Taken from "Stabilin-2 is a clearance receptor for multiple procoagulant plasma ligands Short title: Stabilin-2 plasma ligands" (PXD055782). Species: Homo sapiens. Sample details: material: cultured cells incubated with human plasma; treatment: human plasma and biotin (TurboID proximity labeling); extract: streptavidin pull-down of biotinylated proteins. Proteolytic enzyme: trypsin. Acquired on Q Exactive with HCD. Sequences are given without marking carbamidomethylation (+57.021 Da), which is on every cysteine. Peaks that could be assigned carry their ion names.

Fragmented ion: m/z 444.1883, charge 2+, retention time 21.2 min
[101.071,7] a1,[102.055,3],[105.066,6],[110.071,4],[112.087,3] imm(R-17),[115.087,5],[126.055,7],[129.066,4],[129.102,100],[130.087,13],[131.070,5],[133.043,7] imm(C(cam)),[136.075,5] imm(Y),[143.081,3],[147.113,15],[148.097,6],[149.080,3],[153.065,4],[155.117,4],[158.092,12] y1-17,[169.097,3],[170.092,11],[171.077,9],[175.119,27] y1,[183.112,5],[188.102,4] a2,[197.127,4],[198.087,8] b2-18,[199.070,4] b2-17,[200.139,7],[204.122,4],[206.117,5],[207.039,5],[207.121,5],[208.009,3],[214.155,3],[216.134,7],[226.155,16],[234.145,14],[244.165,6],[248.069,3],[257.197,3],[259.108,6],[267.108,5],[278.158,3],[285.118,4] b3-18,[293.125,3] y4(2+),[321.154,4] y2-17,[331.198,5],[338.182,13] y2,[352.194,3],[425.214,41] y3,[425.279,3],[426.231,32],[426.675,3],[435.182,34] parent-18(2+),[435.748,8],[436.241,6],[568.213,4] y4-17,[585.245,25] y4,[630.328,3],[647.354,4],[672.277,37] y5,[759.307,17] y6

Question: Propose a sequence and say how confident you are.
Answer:
1) QSSCSYR | very high, 99%

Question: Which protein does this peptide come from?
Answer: Endoplasmic reticulum lectin 1 (ERLEC1, Q96DZ1), residues 110 to 116.

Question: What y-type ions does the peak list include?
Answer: y1, y2, y3, y4, y5 and y6.

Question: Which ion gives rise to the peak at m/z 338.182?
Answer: Peak m/z 338.182 -> y2: the last 2 residues (YR), charge 1+.